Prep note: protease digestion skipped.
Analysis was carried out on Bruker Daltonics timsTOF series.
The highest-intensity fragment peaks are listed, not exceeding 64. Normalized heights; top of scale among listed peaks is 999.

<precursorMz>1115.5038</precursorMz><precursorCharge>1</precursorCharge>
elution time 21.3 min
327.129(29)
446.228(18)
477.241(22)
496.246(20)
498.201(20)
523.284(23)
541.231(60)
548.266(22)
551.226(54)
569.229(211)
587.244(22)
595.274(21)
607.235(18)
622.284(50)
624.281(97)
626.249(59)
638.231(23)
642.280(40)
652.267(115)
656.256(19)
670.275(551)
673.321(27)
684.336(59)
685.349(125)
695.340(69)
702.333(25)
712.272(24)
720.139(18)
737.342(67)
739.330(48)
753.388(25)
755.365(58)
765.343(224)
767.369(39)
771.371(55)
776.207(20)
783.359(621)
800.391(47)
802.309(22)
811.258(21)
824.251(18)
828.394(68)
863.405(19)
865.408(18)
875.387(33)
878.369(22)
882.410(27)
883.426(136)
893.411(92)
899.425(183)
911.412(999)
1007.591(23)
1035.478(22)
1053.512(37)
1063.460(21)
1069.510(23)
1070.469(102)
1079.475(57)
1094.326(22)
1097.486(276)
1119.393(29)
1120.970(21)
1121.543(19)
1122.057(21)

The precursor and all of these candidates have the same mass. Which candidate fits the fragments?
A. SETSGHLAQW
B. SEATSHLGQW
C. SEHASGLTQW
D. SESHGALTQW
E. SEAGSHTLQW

Choice E, SEAGSHTLQW.

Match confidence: very strong
Identified fragments: {"446.228": "y3", "541.231": "a6", "551.226": "b6-H2O", "569.229": "b6", "642.280": "a7", "652.267": "b7-H2O", "670.275": "b7", "684.336": "y5", "755.365": "a8", "765.343": "b8-H2O", "771.371": "y6", "783.359": "b8", "828.394": "y7", "882.410": "y8-NH3", "883.426": "a9", "893.411": "b9-H2O", "899.425": "y8", "911.412": "b9", "1097.486": "precursor-H2O"}